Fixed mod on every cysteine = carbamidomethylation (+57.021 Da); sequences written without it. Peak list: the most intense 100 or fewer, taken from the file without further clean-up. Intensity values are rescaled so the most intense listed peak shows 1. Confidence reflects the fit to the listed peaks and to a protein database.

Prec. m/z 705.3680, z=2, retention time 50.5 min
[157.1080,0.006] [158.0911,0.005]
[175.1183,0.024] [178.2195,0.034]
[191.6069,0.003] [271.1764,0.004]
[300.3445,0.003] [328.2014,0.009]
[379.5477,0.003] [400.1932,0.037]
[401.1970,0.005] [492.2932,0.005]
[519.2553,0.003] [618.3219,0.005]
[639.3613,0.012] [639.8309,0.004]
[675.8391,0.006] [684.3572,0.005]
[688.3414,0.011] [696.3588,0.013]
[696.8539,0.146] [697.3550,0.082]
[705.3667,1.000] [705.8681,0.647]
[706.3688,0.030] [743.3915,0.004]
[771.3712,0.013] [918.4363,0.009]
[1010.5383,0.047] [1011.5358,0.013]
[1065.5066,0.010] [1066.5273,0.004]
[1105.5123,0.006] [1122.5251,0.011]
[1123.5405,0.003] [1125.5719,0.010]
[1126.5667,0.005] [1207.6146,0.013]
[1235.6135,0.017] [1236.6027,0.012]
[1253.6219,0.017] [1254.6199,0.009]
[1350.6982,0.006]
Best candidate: RQDK(gg)EFFGLR
Match confidence: 99%
Theoretical neutral mass: 1408.7211 Da | Mass error: +0.2 ppm | Bonds covered: 8 of 9 | Protein's organism: Homo sapiens
Ion assignments: 175.12 (y1), 492.29 (y4), 639.36 (y5), 1010.54 (y7), 1125.57 (y8), 1253.62 (y9), 400.19 (b3), 771.37 (b5), 918.44 (b6), 1065.51 (b7), 1122.53 (b8), 1235.61 (b9), 157.11 (y1-H2O), 158.09 (y1-NH3), 271.18 (y2-NH3), 328.20 (y3-NH3), 1105.51 (b8-NH3), 1207.61 (a9), 696.36 (precursor-H2O²⁺), 696.85 (precursor-NH3²⁺), 705.37 (precursor²⁺), 519.26 (internal-K(gg)EF), 401.20 (b3 M+1), 697.36 (precursor-NH3²⁺ M+1), 705.87 (precursor²⁺ M+1), 706.37 (precursor²⁺ M+2), 1011.54 (y7 M+1), 1126.57 (y8 M+1), 1254.62 (y9 M+1)

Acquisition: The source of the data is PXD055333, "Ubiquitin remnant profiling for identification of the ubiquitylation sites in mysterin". The specimen is from Homo sapiens. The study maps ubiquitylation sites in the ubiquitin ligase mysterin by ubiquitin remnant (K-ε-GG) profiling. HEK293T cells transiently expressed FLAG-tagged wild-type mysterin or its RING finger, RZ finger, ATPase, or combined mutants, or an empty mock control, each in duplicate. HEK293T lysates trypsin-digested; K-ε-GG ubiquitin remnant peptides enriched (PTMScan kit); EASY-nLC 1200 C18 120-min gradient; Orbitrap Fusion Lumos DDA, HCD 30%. Recorded for this sample: strain: HEK293T; material: cells; genotype: mysterin RZ finger mutant (H4509A) overexpression; extract: K-ε-GG ubiquitin remnant peptide enrichment. Proteolytic enzyme: trypsin. MS2 spectra: HCD, acquired on Orbitrap Fusion Lumos.